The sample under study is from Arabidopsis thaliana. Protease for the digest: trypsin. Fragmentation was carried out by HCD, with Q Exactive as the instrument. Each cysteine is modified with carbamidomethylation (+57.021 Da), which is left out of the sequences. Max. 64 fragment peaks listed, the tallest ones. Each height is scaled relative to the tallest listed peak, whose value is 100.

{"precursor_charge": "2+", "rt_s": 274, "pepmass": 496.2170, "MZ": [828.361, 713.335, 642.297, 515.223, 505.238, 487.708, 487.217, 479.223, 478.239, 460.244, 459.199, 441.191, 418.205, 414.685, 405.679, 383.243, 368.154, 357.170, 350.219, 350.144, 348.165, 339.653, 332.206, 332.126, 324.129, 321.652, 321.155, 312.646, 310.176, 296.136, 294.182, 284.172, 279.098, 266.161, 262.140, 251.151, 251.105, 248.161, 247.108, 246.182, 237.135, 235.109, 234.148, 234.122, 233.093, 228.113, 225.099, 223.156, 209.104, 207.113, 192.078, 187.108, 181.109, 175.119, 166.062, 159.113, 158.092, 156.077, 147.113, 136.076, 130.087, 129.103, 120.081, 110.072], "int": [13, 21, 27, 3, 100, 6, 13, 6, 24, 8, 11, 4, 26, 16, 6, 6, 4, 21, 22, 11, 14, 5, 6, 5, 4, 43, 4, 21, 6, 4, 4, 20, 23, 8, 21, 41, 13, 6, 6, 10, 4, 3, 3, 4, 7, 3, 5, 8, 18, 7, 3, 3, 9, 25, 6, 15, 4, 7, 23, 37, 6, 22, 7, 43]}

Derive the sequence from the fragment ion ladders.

With m/z 496.2170 and charge 2+, the precursor has a neutral mass of 990.419 Da.

y ions in order from the C-terminus, measured from water plus a proton (19.018):
y1 175.119: +156.101 = R
y? 418.205: +243.086 = maybe D + Q, or E + N, or G + W; order not shown
y? 505.238: +87.033 = S
y? 642.297: +137.059 = H
y? 713.335: +71.038 = A
y? 828.361: +115.026 = D
Between the last y ion and the whole peptide (MH+): 163.07 = Y

Together the steps give YDAHS<243.086>R, with each open stretch written as its mass.

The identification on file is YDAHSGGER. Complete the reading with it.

GGE weighs 243.086, for the gap of 243.086.
Whole peptide: calculated 990.416 Da, measured 990.419.

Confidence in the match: confident
Labelled peaks:
- y5, 505.24
- y6++, 321.65
- imm H, 110.07
- imm Y, 136.08
- y6, 642.30
- y4, 418.21
- y1, 175.12
- b2, 279.10
- y7, 713.34
- y7++, 357.17
- y6-H2O++, 312.65
- internal-AH, 209.10
- y8++, 414.69
- y7-H2O++, 348.17
- y8, 828.36
- a2, 251.11
- internal-AH-CO, 181.11
- y8-H2O++, 405.68
- p-NH3++, 487.71
- internal-HS, 225.10
- b3-H2O, 332.13
- y1-NH3, 158.09
- internal-AHS, 296.14
- internal-DAH, 324.13